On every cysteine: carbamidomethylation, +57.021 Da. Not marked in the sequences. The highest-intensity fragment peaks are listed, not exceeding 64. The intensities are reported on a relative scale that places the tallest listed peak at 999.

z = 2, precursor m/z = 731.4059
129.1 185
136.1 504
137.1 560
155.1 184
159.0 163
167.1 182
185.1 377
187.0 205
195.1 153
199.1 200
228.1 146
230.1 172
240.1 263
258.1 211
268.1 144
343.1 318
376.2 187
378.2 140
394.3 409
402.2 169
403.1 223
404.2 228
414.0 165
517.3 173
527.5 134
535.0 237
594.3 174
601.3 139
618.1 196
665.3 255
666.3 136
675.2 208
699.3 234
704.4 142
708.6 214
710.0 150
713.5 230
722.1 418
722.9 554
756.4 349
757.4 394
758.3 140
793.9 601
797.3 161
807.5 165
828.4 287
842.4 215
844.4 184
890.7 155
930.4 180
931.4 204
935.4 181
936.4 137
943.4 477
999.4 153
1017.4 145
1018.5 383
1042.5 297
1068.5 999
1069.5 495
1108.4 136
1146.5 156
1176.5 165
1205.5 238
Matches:
1. LNR[Label:13C(6)15N(4)]PSSAAQLQTR[Label:13C(6)15N(4)] | 99%
Elemental formula: C47[13C]12H104N14[15N]8O20
Mass error: +0.7 ppm
Protein: Unconventional myosin-XIX (MYO19, Q96H55)
Position in protein: 493-505
Neutral mass: 1460.797 Da
Residues whose order the peaks leave open: P4-S6
Peak labels: 167.1 y(1)-H2O | 185.1 y(1) | 228.1 b(2) | 268.1 y(2)-H2O | 376.2 b(3)-H2O | 394.3 b(3) | 414.0 y(3) | 527.5 y(4) | 535.0 y(10)++ | 618.1 y(11)++ | 665.3 b(6) | 666.3 b(6) isotope | 675.2 y(12)++ | 722.1 parent-H2O++ | 797.3 y(7) | 807.5 b(8) | 935.4 b(9) | 936.4 b(9) isotope | 1068.5 y(10) | 1069.5 y(10) isotope | 1176.5 b(11)

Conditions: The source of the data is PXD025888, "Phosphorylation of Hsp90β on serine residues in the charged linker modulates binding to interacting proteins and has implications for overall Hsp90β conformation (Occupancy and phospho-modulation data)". The sample was prepared from Homo sapiens. The instrument in this experiment was Orbitrap Fusion. Expect fragment mass errors of up to 0.5 m/z.